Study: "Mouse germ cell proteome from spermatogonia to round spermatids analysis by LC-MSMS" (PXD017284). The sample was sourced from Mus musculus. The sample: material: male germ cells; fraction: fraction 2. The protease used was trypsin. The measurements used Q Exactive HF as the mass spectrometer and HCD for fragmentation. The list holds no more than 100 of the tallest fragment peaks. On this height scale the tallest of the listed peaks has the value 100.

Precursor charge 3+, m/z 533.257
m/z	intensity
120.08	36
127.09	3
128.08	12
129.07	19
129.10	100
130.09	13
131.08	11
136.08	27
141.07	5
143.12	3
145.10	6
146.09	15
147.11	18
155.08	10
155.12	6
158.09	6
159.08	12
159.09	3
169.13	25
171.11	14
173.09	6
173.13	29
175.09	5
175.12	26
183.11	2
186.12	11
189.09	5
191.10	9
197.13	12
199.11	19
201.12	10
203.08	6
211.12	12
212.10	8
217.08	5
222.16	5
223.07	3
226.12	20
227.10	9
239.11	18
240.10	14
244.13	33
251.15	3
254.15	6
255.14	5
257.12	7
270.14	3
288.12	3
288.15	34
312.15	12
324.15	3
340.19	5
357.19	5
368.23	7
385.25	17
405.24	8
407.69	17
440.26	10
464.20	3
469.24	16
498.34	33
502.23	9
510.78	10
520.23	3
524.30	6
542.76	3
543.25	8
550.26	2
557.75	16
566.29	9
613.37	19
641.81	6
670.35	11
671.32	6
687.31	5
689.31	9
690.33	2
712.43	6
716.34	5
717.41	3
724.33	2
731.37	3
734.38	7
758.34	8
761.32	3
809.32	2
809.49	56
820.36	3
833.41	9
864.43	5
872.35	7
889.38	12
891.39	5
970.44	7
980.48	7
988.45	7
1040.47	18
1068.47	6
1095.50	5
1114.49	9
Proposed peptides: none found
Measured neutral mass: 1596.749 Da